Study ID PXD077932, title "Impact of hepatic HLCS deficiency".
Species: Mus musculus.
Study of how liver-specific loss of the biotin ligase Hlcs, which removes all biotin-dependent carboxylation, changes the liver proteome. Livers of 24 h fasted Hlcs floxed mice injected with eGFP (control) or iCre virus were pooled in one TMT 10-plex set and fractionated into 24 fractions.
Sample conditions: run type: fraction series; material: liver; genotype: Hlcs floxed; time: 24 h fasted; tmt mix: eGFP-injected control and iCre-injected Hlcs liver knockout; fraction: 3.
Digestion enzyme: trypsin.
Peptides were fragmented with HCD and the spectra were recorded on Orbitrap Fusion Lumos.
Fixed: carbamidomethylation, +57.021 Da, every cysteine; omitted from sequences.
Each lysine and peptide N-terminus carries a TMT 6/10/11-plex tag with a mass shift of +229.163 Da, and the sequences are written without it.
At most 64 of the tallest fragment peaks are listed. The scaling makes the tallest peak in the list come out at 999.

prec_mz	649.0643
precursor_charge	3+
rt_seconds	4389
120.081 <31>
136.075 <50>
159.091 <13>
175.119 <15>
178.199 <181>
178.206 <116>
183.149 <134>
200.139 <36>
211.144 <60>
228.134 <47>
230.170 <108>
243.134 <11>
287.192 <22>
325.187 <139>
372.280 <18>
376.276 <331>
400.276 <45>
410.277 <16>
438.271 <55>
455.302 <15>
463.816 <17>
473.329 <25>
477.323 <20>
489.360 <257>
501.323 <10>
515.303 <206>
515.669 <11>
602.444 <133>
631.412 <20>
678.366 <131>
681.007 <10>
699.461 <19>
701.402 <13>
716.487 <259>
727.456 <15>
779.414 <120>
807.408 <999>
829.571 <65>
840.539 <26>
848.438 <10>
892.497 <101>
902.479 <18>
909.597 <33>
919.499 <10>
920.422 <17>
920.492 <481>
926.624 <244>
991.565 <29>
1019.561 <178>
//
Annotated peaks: 376.276: y1 +K; 489.360: y2 +I; 602.444: y3 +L; 716.487: y4 +N; 829.571: y5 +I; 926.624: y6 +P; 463.816: y6++; 287.192: b1 +G; 400.276: b2 +I; 515.303: b3 +D; 678.366: b4 +Y; 807.408: b5 +E; 920.492: b6 +I; 1019.561: b7 +V; 699.461: y4-NH3; 909.597: y6-NH3; 455.302: y6-NH3++; 902.479: b6-H2O; 372.280: a2; 779.414: a5; 892.497: a6; 991.565: a7; 183.149: int(PI-CO); 200.139: int(IN-CO); 211.144: int(PI); 228.134: int(IN); 243.134: int(EI); 325.187: int(PIN); 438.271: int(PINL); 136.075: immonium Y; 230.170: intact tag
Likeliest peptide: GIDYEIVPINLIK
Posterior probability: 0.99
PTMs: only the fixed ones; Calculated monoisotopic mass: 1944.1701 Da; Mass error: +0.5 ppm; Backbone bonds with an ion: 12 of 12; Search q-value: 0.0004; Observed mass: 1944.171 Da; Stretches of unproven order: none